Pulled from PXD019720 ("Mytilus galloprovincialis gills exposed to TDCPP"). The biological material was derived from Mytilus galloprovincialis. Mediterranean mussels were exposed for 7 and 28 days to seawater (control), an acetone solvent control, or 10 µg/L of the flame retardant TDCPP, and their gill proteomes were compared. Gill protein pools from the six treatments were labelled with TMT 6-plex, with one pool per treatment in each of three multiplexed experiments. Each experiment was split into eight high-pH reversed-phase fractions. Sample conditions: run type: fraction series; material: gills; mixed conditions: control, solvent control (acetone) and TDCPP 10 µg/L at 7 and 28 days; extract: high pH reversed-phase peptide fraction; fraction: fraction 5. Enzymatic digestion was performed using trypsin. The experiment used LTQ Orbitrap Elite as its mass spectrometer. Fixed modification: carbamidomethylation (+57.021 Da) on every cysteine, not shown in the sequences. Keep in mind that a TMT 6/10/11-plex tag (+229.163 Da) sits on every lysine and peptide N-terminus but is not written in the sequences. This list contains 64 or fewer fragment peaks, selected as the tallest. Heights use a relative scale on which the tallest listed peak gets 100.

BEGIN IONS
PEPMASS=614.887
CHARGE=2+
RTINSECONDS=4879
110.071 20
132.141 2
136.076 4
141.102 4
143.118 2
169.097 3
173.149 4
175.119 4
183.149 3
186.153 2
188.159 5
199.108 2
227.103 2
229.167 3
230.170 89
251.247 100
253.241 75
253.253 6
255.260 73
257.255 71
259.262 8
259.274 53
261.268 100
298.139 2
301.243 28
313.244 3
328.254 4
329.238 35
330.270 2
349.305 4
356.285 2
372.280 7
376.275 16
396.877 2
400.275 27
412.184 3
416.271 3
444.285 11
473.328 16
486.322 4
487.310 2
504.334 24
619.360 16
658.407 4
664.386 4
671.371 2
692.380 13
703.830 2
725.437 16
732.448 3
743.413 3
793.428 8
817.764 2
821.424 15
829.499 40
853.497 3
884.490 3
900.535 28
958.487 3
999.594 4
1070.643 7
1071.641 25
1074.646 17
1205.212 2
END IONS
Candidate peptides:
1. VAPIDQK (0.99)
Molecular formula: C50[13C]8H99N11[15N]2O15
Bond coverage: 6 of 6
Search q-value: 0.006
Protein match: GH29D-like beta-sandwich domain-containing protein (MGAL_10B052895, A0A8B6BV77)
Location: 507-513
Neutral mass: 1227.759 Da
Residues the ladder does not order: none
Fragment ions:
- 230.17: whole tag
- 301.24: a1
- 329.24: b1
- 372.28: a2
- 376.28: y1
- 400.28: b2
- 486.32: y2-H2O
- 487.31: y2-NH3
- 504.33: y2
- 619.36: y3
- 725.44: b5
- 732.45: y4
- 829.50: y5
- 853.50: b6
- 900.54: y6